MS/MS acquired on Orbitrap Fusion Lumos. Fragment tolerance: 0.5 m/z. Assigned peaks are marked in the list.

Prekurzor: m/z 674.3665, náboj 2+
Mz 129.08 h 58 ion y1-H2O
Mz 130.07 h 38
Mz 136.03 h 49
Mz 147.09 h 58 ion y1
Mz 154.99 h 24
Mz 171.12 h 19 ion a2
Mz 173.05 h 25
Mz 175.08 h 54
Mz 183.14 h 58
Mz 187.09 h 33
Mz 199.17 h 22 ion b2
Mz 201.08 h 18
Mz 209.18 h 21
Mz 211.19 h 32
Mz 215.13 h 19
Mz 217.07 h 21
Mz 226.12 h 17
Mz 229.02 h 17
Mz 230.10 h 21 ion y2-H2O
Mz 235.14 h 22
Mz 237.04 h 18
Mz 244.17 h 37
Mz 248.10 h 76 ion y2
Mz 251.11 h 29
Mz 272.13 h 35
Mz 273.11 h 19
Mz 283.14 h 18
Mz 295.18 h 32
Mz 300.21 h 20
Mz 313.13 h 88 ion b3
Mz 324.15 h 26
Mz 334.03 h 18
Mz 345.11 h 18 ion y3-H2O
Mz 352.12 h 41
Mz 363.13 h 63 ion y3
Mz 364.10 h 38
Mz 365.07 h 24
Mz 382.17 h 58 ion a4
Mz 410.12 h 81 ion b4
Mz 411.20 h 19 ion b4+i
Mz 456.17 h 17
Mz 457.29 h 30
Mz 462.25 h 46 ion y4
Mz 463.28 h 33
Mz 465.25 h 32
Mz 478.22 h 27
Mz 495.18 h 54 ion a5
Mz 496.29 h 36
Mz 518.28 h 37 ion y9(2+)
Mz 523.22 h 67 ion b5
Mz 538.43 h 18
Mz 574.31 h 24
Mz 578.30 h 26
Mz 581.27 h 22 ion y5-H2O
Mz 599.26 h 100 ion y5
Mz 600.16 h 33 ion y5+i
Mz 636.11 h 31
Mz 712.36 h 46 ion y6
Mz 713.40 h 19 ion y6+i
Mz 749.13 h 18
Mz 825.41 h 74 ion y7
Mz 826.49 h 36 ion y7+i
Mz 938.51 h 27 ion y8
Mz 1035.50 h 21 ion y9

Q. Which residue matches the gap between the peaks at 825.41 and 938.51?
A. Here the gap is 113.10, a match for leucine or isoleucine (L/I) with its residue mass of 113.08.

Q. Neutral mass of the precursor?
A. A neutral mass of 1346.718 Da follows from (m/z − 1.00728) × 2.

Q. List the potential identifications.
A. [Ammonia-loss]-QSNPLLIHVDTK
Match probability: 0.99

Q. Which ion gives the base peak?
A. That peak, m/z 599.26, is y5: the last 5 residues (HVDTK), charge 1+.